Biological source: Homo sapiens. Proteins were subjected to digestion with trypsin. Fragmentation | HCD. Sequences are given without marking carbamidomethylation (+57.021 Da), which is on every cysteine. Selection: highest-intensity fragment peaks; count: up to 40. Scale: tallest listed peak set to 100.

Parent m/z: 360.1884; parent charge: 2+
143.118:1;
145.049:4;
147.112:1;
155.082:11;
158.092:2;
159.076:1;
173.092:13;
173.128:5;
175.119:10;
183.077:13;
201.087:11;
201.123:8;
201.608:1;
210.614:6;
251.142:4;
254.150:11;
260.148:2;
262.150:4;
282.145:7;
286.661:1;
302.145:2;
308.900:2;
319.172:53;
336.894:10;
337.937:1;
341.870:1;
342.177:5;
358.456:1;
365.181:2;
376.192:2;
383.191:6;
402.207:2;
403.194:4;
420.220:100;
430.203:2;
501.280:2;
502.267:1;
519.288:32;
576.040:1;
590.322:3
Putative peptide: EAVTGSR
Conf.: firm, 99%
Modifications: none
Formula: C28H50N10O12
Monoisotopic mass: 718.3610 Da
Precursor error: +1.8 ppm
Intensity explained: 84%
Protein match: Lysyl oxidase homolog 2 (LOXL2, Q9Y4K0)
Position in protein: 374-380
Taxon: Homo sapiens
Observed mass: 718.362 Da
Order not fixed by the main ion series: none
Fragment matches:
143.118:1 "?";
145.049:4 "?";
147.112:1 "?";
155.082:11 "?";
158.092:2 "y1-NH3";
159.076:1 "internal-TG";
173.092:13 "a2";
173.128:5 "internal-VT-CO";
175.119:10 "y1";
183.077:13 "b2-H2O";
201.087:11 "b2";
201.123:8 "internal-VT";
201.608:1 "y4-H2O^2";
210.614:6 "y4^2";
251.142:4 "y5-H2O^2";
254.150:11 "?";
260.148:2 "y5^2";
262.150:4 "y2";
282.145:7 "b3-H2O";
286.661:1 "y6-H2O^2";
302.145:2 "y3-NH3";
308.900:2 "?";
319.172:53 "y3";
336.894:10 "?";
337.937:1 "?";
341.870:1 "?";
342.177:5 "?";
358.456:1 "?";
365.181:2 "?";
376.192:2 "?";
383.191:6 "b4-H2O";
402.207:2 "y4-H2O";
403.194:4 "y4-NH3";
420.220:100 "y4";
430.203:2 "?";
501.280:2 "y5-H2O";
502.267:1 "?";
519.288:32 "y5";
576.040:1 "?";
590.322:3 "y6"